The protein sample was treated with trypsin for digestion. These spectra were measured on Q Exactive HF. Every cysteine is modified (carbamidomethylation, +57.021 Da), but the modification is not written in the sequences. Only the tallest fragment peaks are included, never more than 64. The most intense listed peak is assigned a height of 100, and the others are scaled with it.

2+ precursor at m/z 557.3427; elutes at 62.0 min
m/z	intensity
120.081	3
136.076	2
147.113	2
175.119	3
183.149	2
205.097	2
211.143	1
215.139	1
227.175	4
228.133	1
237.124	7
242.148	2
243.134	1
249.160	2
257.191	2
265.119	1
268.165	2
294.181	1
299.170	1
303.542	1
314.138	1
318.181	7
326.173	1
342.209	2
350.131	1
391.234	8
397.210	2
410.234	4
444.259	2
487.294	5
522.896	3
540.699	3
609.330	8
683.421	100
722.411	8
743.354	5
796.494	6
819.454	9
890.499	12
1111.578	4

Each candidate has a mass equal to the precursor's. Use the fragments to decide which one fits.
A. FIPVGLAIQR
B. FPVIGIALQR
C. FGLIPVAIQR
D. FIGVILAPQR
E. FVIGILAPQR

Final answer: C, FGLIPVAIQR. Matches (b and y ions) = 2 for A, 2 for B, 6 for C, 3 for D and 1 for E.

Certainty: 0.98
Peak assignments: y1 at 175.119, y4 at 487.294, y6 at 683.421, y6^2 at 342.209, b2 at 205.097, b3 at 318.181, internal IP-CO at 183.149, internal IP at 211.143, internal LI at 227.175, internal IQ at 242.148, internal PVA at 268.165, F immonium at 120.081